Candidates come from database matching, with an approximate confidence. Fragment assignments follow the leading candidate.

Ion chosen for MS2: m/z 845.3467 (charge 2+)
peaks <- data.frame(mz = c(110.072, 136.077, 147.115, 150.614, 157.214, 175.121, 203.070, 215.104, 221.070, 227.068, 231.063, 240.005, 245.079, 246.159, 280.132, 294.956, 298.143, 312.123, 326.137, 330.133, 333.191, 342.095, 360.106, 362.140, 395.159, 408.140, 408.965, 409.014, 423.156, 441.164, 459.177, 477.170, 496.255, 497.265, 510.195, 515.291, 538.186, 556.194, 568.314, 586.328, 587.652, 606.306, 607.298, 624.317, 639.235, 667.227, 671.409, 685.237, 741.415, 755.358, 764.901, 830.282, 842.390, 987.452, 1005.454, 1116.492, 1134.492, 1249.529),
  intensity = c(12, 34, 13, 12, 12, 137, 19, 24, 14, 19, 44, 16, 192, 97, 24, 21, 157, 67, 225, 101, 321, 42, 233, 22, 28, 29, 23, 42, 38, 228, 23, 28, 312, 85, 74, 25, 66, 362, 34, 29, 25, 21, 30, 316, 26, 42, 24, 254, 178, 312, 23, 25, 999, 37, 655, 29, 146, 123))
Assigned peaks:
175.12: y1
246.16: y2
333.19: y3
496.26: y4
624.32: y5
755.36: y6
842.39: y7
1005.45: y8
1134.49: y9
1249.53: y10
227.07: b2
326.14: b3
441.16: b4
556.19: b5
685.24: b6
606.31: y5-H2O
987.45: y8-H2O
1116.49: y9-H2O
423.16: b4-H2O
538.19: b5-H2O
667.23: b6-H2O
298.14: a3
203.07: int. DD-CO
215.10: int. DV
231.06: int. DD
245.08: int. DE
330.13: int. DVD
342.10: int. DDE-H2O
360.11: int. DDE
459.18: int. VDDE
136.08: immonium Y
Proposed sequence: [Gln->pyro-Glu]-QDVDDEYSMQYSAR - 0.99
Modifications: cyclisation to pyroglutamate on the N-terminus
Molecular formula: C70H100N18O29S
Monoisotopic mass: 1688.6624 Da
Precursor mass error: +9.7 ppm
Bond coverage: 12 of 13
Species: Homo sapiens
Precursor neutral mass: 1688.679 Da
Order taken from the database: Q1-D2

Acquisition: In terms of species, the sample is from Homo sapiens. Digest: trypsin. Fragmentation was done with HCD.